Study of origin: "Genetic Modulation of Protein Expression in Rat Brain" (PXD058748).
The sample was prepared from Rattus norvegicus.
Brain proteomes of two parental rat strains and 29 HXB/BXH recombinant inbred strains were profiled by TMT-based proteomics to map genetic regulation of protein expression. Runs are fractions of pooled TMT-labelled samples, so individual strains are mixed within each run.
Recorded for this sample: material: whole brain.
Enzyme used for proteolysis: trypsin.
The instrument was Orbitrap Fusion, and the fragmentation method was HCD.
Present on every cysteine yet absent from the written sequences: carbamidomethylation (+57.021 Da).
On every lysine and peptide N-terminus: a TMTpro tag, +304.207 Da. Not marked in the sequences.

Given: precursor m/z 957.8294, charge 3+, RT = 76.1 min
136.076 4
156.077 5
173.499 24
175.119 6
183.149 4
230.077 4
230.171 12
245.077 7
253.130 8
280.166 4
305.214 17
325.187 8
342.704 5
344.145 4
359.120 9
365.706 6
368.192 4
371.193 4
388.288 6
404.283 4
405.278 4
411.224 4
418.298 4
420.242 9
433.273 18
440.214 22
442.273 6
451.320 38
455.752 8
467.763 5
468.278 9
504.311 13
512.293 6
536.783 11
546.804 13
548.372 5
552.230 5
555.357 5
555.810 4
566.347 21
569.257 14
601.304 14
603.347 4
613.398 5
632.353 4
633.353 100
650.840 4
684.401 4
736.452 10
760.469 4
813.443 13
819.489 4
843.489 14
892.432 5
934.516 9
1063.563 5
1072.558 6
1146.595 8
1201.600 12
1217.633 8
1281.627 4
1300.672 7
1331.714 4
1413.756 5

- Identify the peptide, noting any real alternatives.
  QAEPLNDEVLLAM(ox)EDM(ox)GLDK
Match confidence: 0.99
Close rivals: -

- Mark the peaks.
  - 305.214: cleaved tag
- 325.187: int(PLN)
- 344.145: int(DEV)
- 359.120: int(NDE)
- 405.278: a1
- 411.224: int(AEPL)
- 433.273: b1
- 440.214: int(PLND)
- 451.320: y1
- 504.311: b2
- 566.347: y2
- 569.257: int(PLNDE)
- 633.353: b3
- 736.452: y4
- 819.489: y5-CH4SO
- 843.489: b5
- 934.516: y6-CH4SO
- 1063.563: y7-CH4SO
- 1072.558: b7
- 1201.600: b8
- 1281.627: y9-CH4SO
- 1300.672: b9
- 1413.756: b10

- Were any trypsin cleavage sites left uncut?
  No.

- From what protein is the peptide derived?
  Serine/threonine-protein kinase SIK3 (Sik3, M0RD40), residues 341 to 360.